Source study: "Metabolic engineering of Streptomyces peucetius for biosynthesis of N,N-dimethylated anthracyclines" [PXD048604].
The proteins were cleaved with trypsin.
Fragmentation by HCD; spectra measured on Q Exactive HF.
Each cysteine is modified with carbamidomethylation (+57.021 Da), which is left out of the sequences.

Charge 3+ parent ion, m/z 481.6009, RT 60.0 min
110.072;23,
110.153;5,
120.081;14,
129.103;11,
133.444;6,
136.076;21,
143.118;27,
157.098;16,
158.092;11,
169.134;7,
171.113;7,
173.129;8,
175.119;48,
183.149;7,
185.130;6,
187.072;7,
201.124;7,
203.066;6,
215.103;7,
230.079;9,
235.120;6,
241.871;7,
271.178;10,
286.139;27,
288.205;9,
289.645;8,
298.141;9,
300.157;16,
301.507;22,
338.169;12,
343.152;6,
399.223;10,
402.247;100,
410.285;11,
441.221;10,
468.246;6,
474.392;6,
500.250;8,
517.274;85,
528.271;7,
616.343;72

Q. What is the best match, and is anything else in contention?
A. VGEILDSIVDGGLR
Probability correct: 99%
Not ruled out: n/a

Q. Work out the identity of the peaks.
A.
129.10  a2
143.12  int(GL-CO)
157.10  b2
158.09  y1-NH3
171.11  int(GL)
173.13  int(SI-CO)
175.12  y1
187.07  int(GE)
201.12  int(SI)
203.07  int(DS)
215.10  int(VD)
230.08  int(DGG)
271.18  y2-NH3
286.14  b3
288.21  y2
300.16  y6-NH3^2+
399.22  b4
402.25  y4
500.25  y5-NH3
517.27  y5
616.34  y6

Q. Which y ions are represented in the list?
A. y1, y2, y4, y5 and y6.

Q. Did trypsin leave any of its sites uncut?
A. None.

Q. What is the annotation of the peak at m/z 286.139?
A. The m/z 286.139 peak is b3, meaning the first 3 residues (VGE), charge 1+.